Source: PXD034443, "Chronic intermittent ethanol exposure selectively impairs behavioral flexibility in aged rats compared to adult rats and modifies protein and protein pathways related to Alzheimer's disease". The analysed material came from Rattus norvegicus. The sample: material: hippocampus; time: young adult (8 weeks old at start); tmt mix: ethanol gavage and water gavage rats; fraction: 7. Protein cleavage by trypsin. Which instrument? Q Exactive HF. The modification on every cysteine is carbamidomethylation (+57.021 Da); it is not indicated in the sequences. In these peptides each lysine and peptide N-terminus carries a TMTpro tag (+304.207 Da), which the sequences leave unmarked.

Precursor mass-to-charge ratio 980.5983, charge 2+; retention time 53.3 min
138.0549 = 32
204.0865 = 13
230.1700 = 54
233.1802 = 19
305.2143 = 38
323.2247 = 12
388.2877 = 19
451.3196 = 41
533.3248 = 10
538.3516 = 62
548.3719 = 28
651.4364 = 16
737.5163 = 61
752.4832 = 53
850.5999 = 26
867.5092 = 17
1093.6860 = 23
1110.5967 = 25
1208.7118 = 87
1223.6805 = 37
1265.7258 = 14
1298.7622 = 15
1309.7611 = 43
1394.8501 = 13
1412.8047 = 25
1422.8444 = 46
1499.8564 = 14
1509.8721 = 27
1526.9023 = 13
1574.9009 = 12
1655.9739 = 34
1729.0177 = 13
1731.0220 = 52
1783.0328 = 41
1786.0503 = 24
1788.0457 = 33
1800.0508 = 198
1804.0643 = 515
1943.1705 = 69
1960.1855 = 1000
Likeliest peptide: KLENDTISK (prob. 0.99)
Molecular formula: C68[13C]21H153N15[15N]6O26; Error: -0.1 ppm; Explained intensity: 56%; Bonds covered: 7 of 8; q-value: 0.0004; Neutral mass: 1959.182 Da; Order not shown by the fragments: E3-N4
Peak labels:
451.3196 y1
538.3516 y2
651.4364 y3
752.4832 y4
867.5092 y5
1110.5967 y7
1223.6805 y8
737.5163 b1
850.5999 b2
1093.6860 b4
1208.7118 b5
1309.7611 b6
1422.8444 b7
1509.8721 b8
1394.8501 a7
1960.1855 parent
305.2143 whole tag